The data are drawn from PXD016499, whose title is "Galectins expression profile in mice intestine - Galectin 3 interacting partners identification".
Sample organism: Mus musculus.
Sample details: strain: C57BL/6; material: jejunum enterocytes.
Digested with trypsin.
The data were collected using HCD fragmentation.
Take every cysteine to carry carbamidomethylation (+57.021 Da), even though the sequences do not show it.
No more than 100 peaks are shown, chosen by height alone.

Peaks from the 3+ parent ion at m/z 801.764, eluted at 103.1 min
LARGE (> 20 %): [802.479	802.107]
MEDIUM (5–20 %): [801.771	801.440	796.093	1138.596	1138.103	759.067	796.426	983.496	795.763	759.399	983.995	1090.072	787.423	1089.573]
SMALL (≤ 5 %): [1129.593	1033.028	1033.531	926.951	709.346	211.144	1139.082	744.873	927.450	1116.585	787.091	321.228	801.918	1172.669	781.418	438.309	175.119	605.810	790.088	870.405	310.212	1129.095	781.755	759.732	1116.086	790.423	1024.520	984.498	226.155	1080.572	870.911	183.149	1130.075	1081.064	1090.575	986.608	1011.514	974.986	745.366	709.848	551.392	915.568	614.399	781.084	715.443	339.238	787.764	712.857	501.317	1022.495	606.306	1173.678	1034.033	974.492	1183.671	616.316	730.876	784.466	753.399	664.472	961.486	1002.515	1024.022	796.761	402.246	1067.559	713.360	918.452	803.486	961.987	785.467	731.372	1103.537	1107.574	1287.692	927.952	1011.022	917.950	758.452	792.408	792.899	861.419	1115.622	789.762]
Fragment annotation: nothing assigned
Top candidate: no confident match
Precursor neutral mass: 2402.270 Da